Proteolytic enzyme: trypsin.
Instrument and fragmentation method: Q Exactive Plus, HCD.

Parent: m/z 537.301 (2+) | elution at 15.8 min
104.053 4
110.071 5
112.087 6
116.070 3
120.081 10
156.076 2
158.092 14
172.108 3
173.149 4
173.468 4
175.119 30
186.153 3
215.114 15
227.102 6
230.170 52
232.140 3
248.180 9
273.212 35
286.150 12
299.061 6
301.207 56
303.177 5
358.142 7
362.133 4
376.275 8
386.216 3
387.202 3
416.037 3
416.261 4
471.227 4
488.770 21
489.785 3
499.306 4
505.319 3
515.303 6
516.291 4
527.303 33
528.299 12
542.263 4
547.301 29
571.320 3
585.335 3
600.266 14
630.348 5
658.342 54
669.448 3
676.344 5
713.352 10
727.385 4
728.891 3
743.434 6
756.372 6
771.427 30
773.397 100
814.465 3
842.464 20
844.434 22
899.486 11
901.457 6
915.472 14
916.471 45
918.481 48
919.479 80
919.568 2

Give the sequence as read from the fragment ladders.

At charge 2+, a precursor m/z of 537.301 gives a neutral mass of 1072.587 Da.

In the y series, reading runs from the C-terminus and begins at water plus a proton (19.018):
y1 175.119: +156.101 = R
y2 232.140: +57.021 = G
y3 303.177: +71.037 = A
y4 416.261: +113.084 = L/I
y5 547.301: +131.040 = M
y6 676.344: +129.043 = E
y7 773.397: +97.053 = P
The whole peptide (MH+) lies 300.20 above the last y ion, matching A with the terminal +229.16

The b-ion series, read from the N-terminus, with a start of 1.007 (one proton):
b1 301.207: +300.200 = A with the terminal +229.16
b3 527.303: +226.096 = a gap that could be E + P
b4 658.342: +131.039 = M
b5 771.427: +113.085 = L/I
b6 842.464: +71.037 = A
b7 899.486: +57.022 = G
Delta (MH+ - H2O - last b): 156.10 = R

Sequence matched: (+229.16)-APEMLAGR (theoretical mass 1072.590 Da). The masses do not tell L from I, so that choice is not read from the ladders.

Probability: 0.99
Assignments: y1 (175.119); y2 (232.140); y3 (303.177); y4 (416.261); y5 (547.301); y6 (676.344); y7 (773.397); y7^2 (387.202); b1 (301.207); b3 (527.303); b4 (658.342); b5 (771.427); b6 (842.464); b7 (899.486); y1-17 (158.092); y2-17 (215.114); y3-17 (286.150); y7-17 (756.372); a1 (273.212); a3 (499.306); a4 (630.348); a5 (743.434); a6 (814.465); parent-18^2 (528.299); internal PE (227.102); internal PEM (358.142); internal PEML (471.227); internal PEMLA (542.263); imm. M (104.053); imm. R-17 (112.087); cleaved tag (230.170)